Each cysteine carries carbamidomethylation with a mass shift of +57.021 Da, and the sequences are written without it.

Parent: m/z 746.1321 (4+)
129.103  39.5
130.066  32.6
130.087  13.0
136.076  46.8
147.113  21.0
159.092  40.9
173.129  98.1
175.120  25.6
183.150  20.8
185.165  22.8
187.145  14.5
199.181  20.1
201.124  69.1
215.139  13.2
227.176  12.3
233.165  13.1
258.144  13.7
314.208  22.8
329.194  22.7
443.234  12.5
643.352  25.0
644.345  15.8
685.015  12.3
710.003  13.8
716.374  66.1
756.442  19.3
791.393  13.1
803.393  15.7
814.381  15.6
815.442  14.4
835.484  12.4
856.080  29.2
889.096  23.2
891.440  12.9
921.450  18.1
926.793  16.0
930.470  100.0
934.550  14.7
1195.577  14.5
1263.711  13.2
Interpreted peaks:
  136.076 imm(Y)
  175.120 y1+
  314.208 VLT internal
  329.194 y3+
  443.234 y4+
  643.352 y6+
  716.374 b6+
  756.442 y7+
  814.381 y16++
  815.442 b7+
  921.450 y18++
  930.470 b8+
Rank 1: YRIPADVDPLTITSSLSSDGVLTVNGPR and a potassium ion in place of a proton (+37.956 Da), position not fixed by the fragments
Estimated confidence: 0.40

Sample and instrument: In terms of species, the sample is from Homo sapiens. Conditions of this sample: material: lens fiber cells; extract: urea-soluble fraction. Digestion protease: trypsin. Instrument: Q Exactive, HCD.